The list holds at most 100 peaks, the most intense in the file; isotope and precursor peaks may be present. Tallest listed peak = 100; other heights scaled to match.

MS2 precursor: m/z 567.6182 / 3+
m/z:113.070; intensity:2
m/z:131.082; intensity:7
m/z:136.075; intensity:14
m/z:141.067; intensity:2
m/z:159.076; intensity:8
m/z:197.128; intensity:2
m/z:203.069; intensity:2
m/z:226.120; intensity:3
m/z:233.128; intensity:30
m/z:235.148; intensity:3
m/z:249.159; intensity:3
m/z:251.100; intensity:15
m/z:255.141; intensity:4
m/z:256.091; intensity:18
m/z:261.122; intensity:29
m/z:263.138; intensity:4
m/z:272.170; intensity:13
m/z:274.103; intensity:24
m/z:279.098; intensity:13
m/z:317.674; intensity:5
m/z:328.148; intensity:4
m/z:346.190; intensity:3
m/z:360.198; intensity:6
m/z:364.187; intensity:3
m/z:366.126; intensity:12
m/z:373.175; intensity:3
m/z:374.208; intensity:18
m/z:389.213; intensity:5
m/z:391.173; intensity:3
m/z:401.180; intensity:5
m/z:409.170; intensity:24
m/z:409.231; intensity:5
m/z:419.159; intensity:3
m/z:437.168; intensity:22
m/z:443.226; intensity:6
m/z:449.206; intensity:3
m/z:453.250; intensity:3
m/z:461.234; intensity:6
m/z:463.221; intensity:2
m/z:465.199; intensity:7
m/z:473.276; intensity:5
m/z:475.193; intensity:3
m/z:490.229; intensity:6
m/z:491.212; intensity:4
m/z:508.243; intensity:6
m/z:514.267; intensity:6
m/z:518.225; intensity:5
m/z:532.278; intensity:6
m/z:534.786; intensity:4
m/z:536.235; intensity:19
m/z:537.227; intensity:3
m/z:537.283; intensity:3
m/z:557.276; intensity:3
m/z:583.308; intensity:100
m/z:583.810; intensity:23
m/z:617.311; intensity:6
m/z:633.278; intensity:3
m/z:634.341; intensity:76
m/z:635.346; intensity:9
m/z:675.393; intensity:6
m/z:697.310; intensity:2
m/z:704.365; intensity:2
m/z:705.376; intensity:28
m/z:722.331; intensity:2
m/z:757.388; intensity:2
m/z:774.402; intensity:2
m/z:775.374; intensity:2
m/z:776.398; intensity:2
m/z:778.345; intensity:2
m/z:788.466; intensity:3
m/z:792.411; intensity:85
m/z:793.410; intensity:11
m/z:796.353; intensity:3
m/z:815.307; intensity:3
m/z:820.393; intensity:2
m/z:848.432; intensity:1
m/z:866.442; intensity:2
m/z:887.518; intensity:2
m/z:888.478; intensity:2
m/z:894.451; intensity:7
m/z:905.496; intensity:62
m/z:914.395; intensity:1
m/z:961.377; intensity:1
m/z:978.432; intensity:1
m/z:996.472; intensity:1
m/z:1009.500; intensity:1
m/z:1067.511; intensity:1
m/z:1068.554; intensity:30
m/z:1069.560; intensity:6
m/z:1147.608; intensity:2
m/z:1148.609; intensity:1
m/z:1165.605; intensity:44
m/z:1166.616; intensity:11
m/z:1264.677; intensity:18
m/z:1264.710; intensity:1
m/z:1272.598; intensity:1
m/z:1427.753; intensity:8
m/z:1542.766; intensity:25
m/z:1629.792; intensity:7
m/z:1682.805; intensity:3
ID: ASDYVPYLSAPQHPR (0.99)
PTMs: none
Molecular formula: C77H113N21O23
Bond coverage: 13 of 14
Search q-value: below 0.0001
Measured neutral mass: 1699.833 Da
Residues the ladder does not order: P14-R15
Fragment ions: y2 at 272.170, y3 at 409.231, y4 at 537.283, y5 at 634.341, y5^2 at 317.674, y6 at 705.376, y7 at 792.411, y8 at 905.496, y8^2 at 453.250, y9 at 1068.554, y9^2 at 534.786, y10 at 1165.605, y10^2 at 583.308, y11 at 1264.677, y12 at 1427.753, y13 at 1542.766, y14 at 1629.792, b2 at 159.076, b3 at 274.103, b4 at 437.168, b5 at 536.235, b6 at 633.278, b7 at 796.353, b9 at 996.472, b10 at 1067.511, y2-NH3 at 255.141, y5-NH3 at 617.311, y7-H2O at 774.402, y7-NH3 at 775.374, y8-NH3 at 888.478, y10-H2O at 1147.608, b2-H2O at 141.067, b3-H2O at 256.091, b4-H2O at 419.159, b5-H2O at 518.225, b7-H2O at 778.345, a2 at 131.082, a4 at 409.170, a5 at 508.243, internal-VP at 197.128, internal-PQ at 226.120, internal-PY-CO at 233.128, internal-DY-CO at 251.100, internal-PY at 261.122, internal-YV at 263.138, internal-DY at 279.098, internal-YLS at 364.187, internal-PYL at 374.208, internal-SDYV at 465.199, internal-VPYL at 473.276, internal-PYLSA at 532.278, immonium Y at 136.075, y10^2 13C at 583.810, y5 13C at 635.346, y7 13C at 793.410, y9 13C at 1069.560, y10-H2O 13C at 1148.609, y10 13C at 1166.616

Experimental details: The sample under study is from Sus scrofa domesticus. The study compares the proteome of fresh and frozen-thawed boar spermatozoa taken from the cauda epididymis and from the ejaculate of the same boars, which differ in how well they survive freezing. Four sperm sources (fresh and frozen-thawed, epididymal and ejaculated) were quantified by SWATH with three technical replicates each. Conditions of this sample: material: spermatozoa. Digestion of the proteins employed trypsin. MS/MS acquired on TripleTOF 5600.